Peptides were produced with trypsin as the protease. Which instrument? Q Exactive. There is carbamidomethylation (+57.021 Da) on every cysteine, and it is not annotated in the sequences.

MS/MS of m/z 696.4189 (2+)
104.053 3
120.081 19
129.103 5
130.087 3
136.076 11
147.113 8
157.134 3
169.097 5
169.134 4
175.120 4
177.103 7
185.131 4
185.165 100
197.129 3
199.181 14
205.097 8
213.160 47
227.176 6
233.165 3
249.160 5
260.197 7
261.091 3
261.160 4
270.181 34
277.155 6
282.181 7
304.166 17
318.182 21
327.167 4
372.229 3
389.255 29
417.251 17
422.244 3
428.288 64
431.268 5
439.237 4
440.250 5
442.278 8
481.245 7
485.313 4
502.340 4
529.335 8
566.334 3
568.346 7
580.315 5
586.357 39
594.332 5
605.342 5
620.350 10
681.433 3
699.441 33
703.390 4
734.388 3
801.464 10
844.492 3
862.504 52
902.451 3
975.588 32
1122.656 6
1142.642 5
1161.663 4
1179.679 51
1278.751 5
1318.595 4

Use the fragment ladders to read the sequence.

The 2+ precursor at m/z 696.4189 corresponds to a neutral mass of 1390.823 Da.

We read the y series from the C-terminus, starting from water plus a proton (19.018):
y1 147.113: +128.095 = K
y2 260.197: +113.084 = L/I
y4 428.288: +168.091 = a gap (could be A + P, in either order)
y5 529.335: +101.047 = T
y6 586.357: +57.022 = G
y7 699.441: +113.084 = L/I
y8 862.504: +163.063 = Y
y9 975.588: +113.084 = L/I
y10 1122.656: +147.068 = F
y11 1179.679: +57.023 = G
y12 1278.751: +99.072 = V
Between the last y ion and the whole peptide (MH+): 113.08 = L/I

From a start of one proton (1.007), the b ions read from the N-terminal end:
b2 213.160: +212.153 = a gap (could be L/I + V, in either order)
b3 270.181: +57.021 = G
b4 417.251: +147.070 = F

Together the steps give LVGFLYLGT[168.091 Da]LK, with each open stretch written as its mass. L = Leu or Ile.

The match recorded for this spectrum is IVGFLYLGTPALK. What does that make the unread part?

- PA: calculated 168.090, observed 168.091
Calculated mass 1390.822 Da; observed 1390.823 Da.

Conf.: 0.99
Fragment ions:
120.081 → F immonium
129.103 → y1-H2O+
130.087 → y1-NH3+
136.076 → Y immonium
147.113 → y1+
157.134 → internal AL-CO
169.097 → internal PA
177.103 → internal GF-CO
185.131 → internal AL
185.165 → a2+
205.097 → internal GF
213.160 → b2+
233.165 → internal FL-CO
249.160 → internal LY-CO
260.197 → y2+
261.160 → internal FL
270.181 → b3+
277.155 → internal LY
282.181 → internal PAL
304.166 → internal VGF
318.182 → internal GFL
327.167 → internal GTPA
389.255 → a4+
417.251 → b4+
428.288 → y4+
481.245 → internal GFLY
529.335 → y5+
568.346 → y6-H2O+
586.357 → y6+
681.433 → y7-H2O+
699.441 → y7+
844.492 → y8-H2O+
862.504 → y8+
975.588 → y9+
1122.656 → y10+
1161.663 → y11-H2O+
1179.679 → y11+
1278.751 → y12+